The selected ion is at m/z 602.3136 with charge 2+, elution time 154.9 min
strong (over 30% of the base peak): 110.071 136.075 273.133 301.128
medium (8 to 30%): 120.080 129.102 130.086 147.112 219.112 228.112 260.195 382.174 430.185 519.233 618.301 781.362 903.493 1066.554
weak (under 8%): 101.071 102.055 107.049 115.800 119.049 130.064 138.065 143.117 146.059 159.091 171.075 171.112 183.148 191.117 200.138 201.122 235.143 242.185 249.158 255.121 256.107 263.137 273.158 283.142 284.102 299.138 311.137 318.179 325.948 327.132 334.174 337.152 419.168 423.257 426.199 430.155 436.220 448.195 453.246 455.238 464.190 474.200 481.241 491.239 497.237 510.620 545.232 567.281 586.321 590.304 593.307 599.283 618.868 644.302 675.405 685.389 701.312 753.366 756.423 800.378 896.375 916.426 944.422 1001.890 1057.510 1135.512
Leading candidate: HYFAVYYIK 0.99
Modified residues: none
Mass error: +0.2 ppm
Share of listed intensity explained: 87%
Observed mass: 1202.613 Da
Assigned peaks: imm. H at 110.071, imm. Y at 136.075, b2 at 301.128, a2 at 273.133, y1 at 147.112, y7 at 903.493, y1-18 at 129.102, y1-17 at 130.086, b3-18 at 430.185, b6 at 781.362, b5 at 618.301, y8 at 1066.554, imm. F at 120.080, int(FA) at 219.112, y2 at 260.195, b4 at 519.233, int(YFA) at 382.174, b7 at 944.422, int(YF) at 311.137, int(FAV) at 318.179, int(YF-28) at 283.142, b3 at 448.195, y3 at 423.257, int(YY-28) at 299.138, b8 at 1057.510, y6 at 756.423, y4 at 586.321, int(YY) at 327.132, a6 at 753.366, a5 at 590.304, int(VY) at 263.137, int(AVY) at 334.174, int(YFAV) at 481.241, p-18(2+) at 593.307, int(AV-28) at 143.117, int(AVYY) at 497.237, a7 at 916.426, int(VY-28) at 235.143, int(VYY) at 426.199, int(FA-28) at 191.117, y5 at 685.389, int(AV) at 171.112, a4 at 491.239, y2-18 at 242.185

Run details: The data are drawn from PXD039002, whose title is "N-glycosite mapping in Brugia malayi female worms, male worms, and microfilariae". Biological source: Brugia malayi. Proteolysis: trypsin. The spectra were recorded on Q Exactive.